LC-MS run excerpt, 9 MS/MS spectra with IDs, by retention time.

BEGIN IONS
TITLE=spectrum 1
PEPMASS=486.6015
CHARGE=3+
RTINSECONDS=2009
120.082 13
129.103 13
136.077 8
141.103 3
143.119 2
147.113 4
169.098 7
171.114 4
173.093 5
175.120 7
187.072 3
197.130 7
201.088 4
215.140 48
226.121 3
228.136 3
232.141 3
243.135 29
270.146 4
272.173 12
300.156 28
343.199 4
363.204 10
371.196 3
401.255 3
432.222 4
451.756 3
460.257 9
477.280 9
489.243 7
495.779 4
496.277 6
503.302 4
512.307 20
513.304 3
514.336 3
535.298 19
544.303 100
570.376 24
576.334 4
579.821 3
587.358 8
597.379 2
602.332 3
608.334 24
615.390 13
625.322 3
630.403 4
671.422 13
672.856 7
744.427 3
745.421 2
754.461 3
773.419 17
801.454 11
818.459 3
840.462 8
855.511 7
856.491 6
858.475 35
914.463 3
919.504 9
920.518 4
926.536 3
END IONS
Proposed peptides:
  LEGAPATM(ox)TPKLGR - 0.99
Chemical formula: C62H108N18O20S
Cleavages seen: 11 of 13
Species: Homo sapiens
Marked peaks: {"544.30": "y10^2+", "215.14": "a2", "243.14": "b2", "300.16": "b3", "570.38": "y5", "608.33": "y12^2+", "512.31": "y10-64^2+", "535.30": "y10-18^2+", "671.42": "y6", "919.50": "y8", "460.26": "y8^2+", "855.51": "y8-64", "175.12": "y1", "169.10": "internal AP", "672.86": "y13^2+", "173.09": "internal AT", "343.20": "a4", "171.11": "internal LG", "270.15": "internal PAT", "495.78": "y9^2+", "576.33": "y12-64^2+", "754.46": "y7-64", "818.46": "y7", "232.14": "y2", "226.12": "internal GAP", "187.07": "internal EG", "579.82": "y11^2+", "141.10": "internal AP-28", "371.20": "b4", "143.12": "internal LG-28"}

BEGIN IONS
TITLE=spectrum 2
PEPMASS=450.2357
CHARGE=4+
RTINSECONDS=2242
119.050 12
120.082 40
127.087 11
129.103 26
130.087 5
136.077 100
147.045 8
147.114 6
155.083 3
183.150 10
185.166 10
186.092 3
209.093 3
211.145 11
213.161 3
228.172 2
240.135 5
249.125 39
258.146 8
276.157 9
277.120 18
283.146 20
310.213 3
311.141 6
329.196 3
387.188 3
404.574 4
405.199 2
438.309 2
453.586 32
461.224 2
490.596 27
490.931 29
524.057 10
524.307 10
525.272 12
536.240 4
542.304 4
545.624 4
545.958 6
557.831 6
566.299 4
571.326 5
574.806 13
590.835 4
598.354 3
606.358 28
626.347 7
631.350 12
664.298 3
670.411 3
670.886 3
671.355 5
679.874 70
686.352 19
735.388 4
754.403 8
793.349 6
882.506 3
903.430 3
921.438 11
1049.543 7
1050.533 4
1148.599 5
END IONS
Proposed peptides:
  YFEPLVKKEQMEEK - 0.99
Chemical formula: C82H128N18O25S
Cleavages seen: 13 of 13
Species: Homo sapiens
Marked peaks: {"136.08": "Imm-Y", "679.87": "y11^2+", "120.08": "Imm-F", "249.13": "internal FE-28", "453.59": "y11^3+", "129.10": "y1-18", "283.15": "a2", "277.12": "internal FE", "574.81": "y9^2+", "631.35": "y10^2+", "525.27": "y8^2+", "211.15": "internal PL", "921.44": "y7", "185.17": "internal LV-28", "183.15": "internal PL-28", "276.16": "y2", "258.15": "y2-18", "1049.54": "y8", "793.35": "y6", "147.11": "y1", "545.96": "y13^3+ isotope", "311.14": "b2", "671.36": "y11-17^2+", "130.09": "y1-17", "1148.60": "y9", "735.39": "y12-18^2+", "545.62": "y13^3+", "566.30": "y9-17^2+", "536.24": "y4", "664.30": "y5", "213.16": "internal LV", "310.21": "internal PLV", "387.19": "y3-18", "903.43": "y7-18", "405.20": "y3", "461.22": "y7^2+", "228.17": "internal VK", "438.31": "internal PLVK"}

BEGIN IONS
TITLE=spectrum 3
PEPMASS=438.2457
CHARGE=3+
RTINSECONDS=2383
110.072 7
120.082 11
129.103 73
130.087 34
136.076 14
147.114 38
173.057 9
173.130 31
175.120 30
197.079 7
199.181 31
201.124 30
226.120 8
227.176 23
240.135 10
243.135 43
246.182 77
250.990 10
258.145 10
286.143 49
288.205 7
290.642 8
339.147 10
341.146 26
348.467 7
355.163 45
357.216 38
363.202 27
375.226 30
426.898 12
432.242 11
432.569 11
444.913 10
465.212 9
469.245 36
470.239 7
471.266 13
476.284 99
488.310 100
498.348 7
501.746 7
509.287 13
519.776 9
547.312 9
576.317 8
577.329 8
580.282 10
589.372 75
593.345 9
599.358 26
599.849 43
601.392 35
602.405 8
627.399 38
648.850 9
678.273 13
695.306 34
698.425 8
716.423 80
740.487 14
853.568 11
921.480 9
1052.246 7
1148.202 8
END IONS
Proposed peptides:
  QKDPQDILEVK - 0.99
Chemical formula: C57H97N15O20
Cleavages seen: 8 of 10
Species: Homo sapiens
Marked peaks: {"488.31": "y4", "716.42": "y6", "246.18": "y2", "129.10": "y1-18", "355.16": "b3-17", "243.14": "internal LE", "147.11": "y1", "357.22": "y3-18", "469.25": "b4", "601.39": "y5", "695.31": "b6-17", "130.09": "y1-17", "199.18": "internal IL-28", "375.23": "y3", "341.15": "internal DPQ", "227.18": "internal IL", "471.27": "y8^2+", "432.24": "p-18^3+", "432.57": "p-17^3+", "240.14": "b2-17", "580.28": "b5-17", "921.48": "b8-17", "519.78": "y9-18^2+", "226.12": "b4-18^2+", "290.64": "b5-17^2+"}

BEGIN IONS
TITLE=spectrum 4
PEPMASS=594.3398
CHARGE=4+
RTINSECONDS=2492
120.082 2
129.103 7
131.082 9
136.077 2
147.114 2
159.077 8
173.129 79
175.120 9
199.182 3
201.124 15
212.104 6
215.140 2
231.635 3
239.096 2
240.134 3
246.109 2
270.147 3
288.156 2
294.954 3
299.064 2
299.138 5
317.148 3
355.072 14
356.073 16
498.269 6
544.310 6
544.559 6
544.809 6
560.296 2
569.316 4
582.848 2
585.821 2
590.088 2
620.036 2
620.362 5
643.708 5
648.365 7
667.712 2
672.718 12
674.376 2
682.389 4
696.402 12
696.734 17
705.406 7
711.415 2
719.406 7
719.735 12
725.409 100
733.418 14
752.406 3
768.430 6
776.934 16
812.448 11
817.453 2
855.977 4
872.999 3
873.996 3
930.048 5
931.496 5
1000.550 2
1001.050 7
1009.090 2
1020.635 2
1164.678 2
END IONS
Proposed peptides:
  SISASALLKQQKQRMLEMRR - 0.99
Chemical formula: C99H180N34O29S2
Cleavages seen: 9 of 19
Species: Homo sapiens
Marked peaks: {"725.41": "y18^3+", "173.13": "a2", "696.73": "y17^3+ isotope", "201.12": "b2", "696.40": "y17^3+", "672.72": "y16^3+", "175.12": "y1", "131.08": "internal SA-28", "159.08": "internal SA", "544.81": "y18^4+ 2nd isotope", "544.31": "y18^4+", "544.56": "y18^4+ isotope", "643.71": "y15^3+", "231.64": "y3^2+", "317.15": "internal SASA", "752.41": "y11^2+", "270.15": "b3-18", "873.00": "y13^2+", "590.09": "p-17^4+", "288.16": "b3", "560.30": "y8^2+", "246.11": "internal SAS"}

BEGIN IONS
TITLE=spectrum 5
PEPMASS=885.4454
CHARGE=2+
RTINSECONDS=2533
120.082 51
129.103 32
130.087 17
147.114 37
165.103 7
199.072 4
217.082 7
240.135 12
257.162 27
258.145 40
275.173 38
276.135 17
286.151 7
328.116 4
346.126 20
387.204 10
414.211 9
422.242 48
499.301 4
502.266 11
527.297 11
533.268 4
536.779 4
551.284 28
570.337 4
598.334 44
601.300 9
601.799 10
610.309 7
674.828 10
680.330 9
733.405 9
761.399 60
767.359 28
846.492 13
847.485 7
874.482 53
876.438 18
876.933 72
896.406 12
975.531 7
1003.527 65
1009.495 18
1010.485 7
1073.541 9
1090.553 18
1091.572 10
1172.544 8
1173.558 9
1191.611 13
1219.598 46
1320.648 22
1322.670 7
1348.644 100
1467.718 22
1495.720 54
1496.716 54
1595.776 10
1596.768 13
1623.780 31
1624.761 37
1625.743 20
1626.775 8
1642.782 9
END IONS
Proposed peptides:
  REQLAYLESEEFQK - 0.99
Chemical formula: C78H120N20O27
Cleavages seen: 12 of 13
Species: Homo sapiens
Marked peaks: {"1348.64": "b11", "876.93": "p-17^2+", "1003.53": "b8", "761.40": "b6", "1496.72": "b12 isotope", "1495.72": "b12", "874.48": "b7", "120.08": "Imm-F", "422.24": "y3", "1219.60": "b10", "598.33": "b5", "258.15": "y2-17", "275.17": "y2", "147.11": "y1", "129.10": "y1-18", "1623.78": "b13", "767.36": "y6", "551.28": "y4", "257.16": "y2-18", "1467.72": "y12-17", "1320.65": "a11", "346.13": "internal ESE", "1009.50": "y8", "876.44": "p-18^2+", "1090.55": "b9", "130.09": "y1-17", "276.14": "internal FQ", "846.49": "a7", "1191.61": "a10", "1596.77": "y13-17", "896.41": "y7", "527.30": "b4", "502.27": "b8^2+", "674.83": "b11^2+", "601.80": "b10-17^2+", "1595.78": "y13-18", "414.21": "b3", "1073.54": "b9-17", "733.41": "a6", "680.33": "y5", "601.30": "b10-18^2+", "1172.54": "y9", "975.53": "a8", "286.15": "b2", "217.08": "internal ES", "610.31": "b10^2+", "533.27": "y4-18", "570.34": "a5", "199.07": "internal ES-18", "536.78": "b9-18^2+", "328.12": "internal ESE-18", "499.30": "a4"}

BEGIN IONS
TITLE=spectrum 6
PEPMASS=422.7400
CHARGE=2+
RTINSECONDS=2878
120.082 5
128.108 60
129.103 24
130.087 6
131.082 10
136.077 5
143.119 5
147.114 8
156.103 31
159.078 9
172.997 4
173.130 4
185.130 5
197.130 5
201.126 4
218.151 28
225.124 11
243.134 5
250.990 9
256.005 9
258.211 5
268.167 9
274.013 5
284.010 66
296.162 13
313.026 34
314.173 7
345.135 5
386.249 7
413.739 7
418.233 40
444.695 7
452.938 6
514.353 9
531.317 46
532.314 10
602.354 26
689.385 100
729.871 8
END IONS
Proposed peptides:
  (ac)-LSALAEAK - 0.90
Chemical formula: C37H65N9O13
Cleavages seen: 6 of 7
Species: Homo sapiens
Marked peaks: {"689.39": "y7", "128.11": "a1", "531.32": "y5", "418.23": "y4", "156.10": "b1", "218.15": "y2", "602.35": "y6", "129.10": "y1-18", "296.16": "b3-18", "225.12": "b2-18", "131.08": "internal SA-28", "159.08": "internal SA", "147.11": "y1", "413.74": "p-18^2+", "314.17": "b3", "130.09": "y1-17", "243.13": "b2", "185.13": "internal AL", "201.13": "y2-17"}

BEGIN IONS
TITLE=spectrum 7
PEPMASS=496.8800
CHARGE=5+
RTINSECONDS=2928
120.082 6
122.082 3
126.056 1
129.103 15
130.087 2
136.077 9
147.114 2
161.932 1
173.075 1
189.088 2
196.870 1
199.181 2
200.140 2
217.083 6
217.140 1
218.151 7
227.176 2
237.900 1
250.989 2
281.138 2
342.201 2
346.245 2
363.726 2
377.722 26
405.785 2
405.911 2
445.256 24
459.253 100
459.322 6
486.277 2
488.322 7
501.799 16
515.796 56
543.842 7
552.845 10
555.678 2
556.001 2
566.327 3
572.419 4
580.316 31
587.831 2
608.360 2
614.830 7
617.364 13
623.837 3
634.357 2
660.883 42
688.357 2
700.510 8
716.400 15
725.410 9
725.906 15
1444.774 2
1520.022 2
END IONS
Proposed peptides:
  RREQLAYLESEEFQKILKAK at M+1 - 0.90
Chemical formula: C111H183N31O33
Cleavages seen: 13 of 19
Species: Homo sapiens
Marked peaks: {"459.25": "b7^2+", "515.80": "b8^2+", "660.88": "y11^2+", "580.32": "b9^2+", "377.72": "b6^2+", "129.10": "y1-18", "725.91": "y12^2+ isotope", "716.40": "y12-18^2+", "617.36": "y10^2+", "552.85": "y9^2+", "725.41": "y12^2+", "136.08": "Imm-Y", "700.51": "y6", "488.32": "y8^2+", "543.84": "y9-18^2+", "218.15": "y2", "614.83": "b10-18^2+", "217.08": "internal ES", "120.08": "Imm-F", "572.42": "y5", "623.84": "b10^2+", "688.36": "b11^2+", "342.20": "b5^2+", "608.36": "y10-18^2+", "346.25": "y3", "189.09": "internal ES-28", "227.18": "internal IL", "130.09": "y1-17", "199.18": "internal IL-28", "147.11": "y1", "200.14": "y2-18"}

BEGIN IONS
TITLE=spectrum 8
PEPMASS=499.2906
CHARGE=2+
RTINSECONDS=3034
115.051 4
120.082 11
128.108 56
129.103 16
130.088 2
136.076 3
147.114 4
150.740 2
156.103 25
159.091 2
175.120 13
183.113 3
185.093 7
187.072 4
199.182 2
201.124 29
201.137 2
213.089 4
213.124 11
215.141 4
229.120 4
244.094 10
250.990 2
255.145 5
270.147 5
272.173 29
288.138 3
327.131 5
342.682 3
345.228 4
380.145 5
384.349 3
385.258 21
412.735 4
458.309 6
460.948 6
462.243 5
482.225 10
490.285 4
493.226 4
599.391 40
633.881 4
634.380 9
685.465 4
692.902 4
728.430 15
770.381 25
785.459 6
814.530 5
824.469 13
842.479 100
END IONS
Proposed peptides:
  (ac)-IGGETLLPR - 0.99
Chemical formula: C44H76N12O14
Cleavages seen: 7 of 8
Species: Homo sapiens
Marked peaks: {"842.48": "y8", "128.11": "a1", "599.39": "y5", "272.17": "y2", "156.10": "b1", "385.26": "y3", "728.43": "y6", "824.47": "y8-18", "175.12": "y1", "213.12": "b2", "482.23": "b5-18", "244.09": "internal GGE", "785.46": "y7", "270.15": "b3", "255.15": "y2-17", "115.05": "internal GG", "490.29": "p-18^2+", "187.07": "internal GE", "412.74": "y8-18^2+", "215.14": "internal TL"}

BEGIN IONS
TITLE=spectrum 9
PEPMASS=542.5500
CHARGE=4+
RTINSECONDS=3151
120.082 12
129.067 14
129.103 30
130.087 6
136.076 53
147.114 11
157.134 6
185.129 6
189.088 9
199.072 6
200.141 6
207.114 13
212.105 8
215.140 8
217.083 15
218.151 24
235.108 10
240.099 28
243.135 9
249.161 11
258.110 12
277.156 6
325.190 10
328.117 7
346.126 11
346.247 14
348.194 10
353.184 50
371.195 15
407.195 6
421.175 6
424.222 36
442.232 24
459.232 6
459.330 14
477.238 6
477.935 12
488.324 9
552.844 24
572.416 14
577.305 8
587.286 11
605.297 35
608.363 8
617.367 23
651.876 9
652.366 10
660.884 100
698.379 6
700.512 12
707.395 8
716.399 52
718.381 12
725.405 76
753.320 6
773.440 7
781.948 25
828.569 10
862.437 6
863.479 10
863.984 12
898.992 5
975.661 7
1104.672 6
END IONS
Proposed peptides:
  EQLAYLESEEFQKILKAK - 0.99
Chemical formula: C99H159N23O31
Cleavages seen: 16 of 17
Species: Homo sapiens
Marked peaks: {"660.88": "y11^2+", "725.41": "y12^2+", "136.08": "Imm-Y", "716.40": "y12-18^2+", "353.18": "b3-18", "424.22": "b4-18", "605.30": "b5", "129.10": "y1-18", "240.10": "b2-18", "781.95": "y13^2+", "442.23": "b4", "218.15": "y2", "552.84": "y9^2+", "617.37": "y10^2+", "217.08": "internal ES", "371.20": "b3", "346.25": "y3", "572.42": "y5", "459.33": "y4", "207.11": "internal AY-28", "258.11": "b2", "700.51": "y6", "863.98": "y14^2+ isotope", "120.08": "Imm-F", "718.38": "b6", "346.13": "internal ESE", "587.29": "b5-18", "147.11": "y1", "249.16": "internal YL-28", "828.57": "y7", "652.37": "y11-17^2+", "235.11": "internal AY", "863.48": "y14^2+", "348.19": "internal LAY", "651.88": "y11-18^2+", "189.09": "internal ES-28", "488.32": "y8^2+", "243.14": "internal LE", "577.31": "a5", "215.14": "internal LE-28", "608.36": "y10-18^2+", "773.44": "y13-17^2+", "328.12": "internal ESE-18", "185.13": "internal LA", "277.16": "internal YL", "130.09": "y1-17", "199.07": "internal ES-18", "157.13": "internal LA-28", "477.24": "internal AYLE", "200.14": "y2-18", "898.99": "y15^2+"}

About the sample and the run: Taxonomy: Homo sapiens. For digestion, trypsin was used. Fragmented using HCD.